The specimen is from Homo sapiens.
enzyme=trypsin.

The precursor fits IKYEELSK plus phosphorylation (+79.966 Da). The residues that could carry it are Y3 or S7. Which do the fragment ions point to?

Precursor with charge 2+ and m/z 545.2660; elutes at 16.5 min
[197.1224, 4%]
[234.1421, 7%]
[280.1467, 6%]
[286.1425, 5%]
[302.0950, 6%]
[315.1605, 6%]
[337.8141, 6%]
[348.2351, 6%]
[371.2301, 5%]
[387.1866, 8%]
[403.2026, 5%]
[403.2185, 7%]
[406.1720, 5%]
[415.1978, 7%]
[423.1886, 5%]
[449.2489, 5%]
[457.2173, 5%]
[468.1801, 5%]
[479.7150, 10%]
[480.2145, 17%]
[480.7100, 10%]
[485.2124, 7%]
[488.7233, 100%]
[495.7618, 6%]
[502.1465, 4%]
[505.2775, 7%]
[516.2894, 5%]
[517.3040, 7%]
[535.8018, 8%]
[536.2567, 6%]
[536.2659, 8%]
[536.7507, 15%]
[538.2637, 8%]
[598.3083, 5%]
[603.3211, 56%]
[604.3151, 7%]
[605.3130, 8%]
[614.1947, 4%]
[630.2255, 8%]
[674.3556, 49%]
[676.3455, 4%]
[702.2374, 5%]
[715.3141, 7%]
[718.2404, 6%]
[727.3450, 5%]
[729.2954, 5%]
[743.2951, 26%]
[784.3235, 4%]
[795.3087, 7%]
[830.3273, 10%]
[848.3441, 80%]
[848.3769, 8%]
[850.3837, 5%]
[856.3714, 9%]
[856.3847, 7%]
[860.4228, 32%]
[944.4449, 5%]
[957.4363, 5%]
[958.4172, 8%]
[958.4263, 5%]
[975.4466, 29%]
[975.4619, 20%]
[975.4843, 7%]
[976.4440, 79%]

The site of modification is Y3; the peptide is IKY[Phospho]EELSK. The site that agrees with b3 at 485.2124, y5 at 605.3130 and b5 at 743.2951 is Y3 and not S7.

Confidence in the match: 0.99
Peaks accounted for: y2 +SK = 234.1421, y5 +EEL = 605.3130, y6 +Y[Phospho] = 848.3441, y7 +K = 976.4440, y7++ = 488.7233, b3 +IKY[Phospho] = 485.2124, b5 +EE = 743.2951, b6 +L = 856.3847, y6-H2O = 830.3273, y7-H2O = 958.4263, y7-H2O++ = 479.7150, y7-NH3++ = 480.2145, b3-NH3 = 468.1801, a3 = 457.2173, prec-H2O++ = 536.2567, prec-NH3++ = 536.7507
Probably mixed in: LDGEASINNR, 2+, precursor 544.77. Ions: y3 = 403.2026, y4 = 516.2894, y5 = 603.3211, y6 = 674.3556, y8 = 860.4228, y9 = 975.4466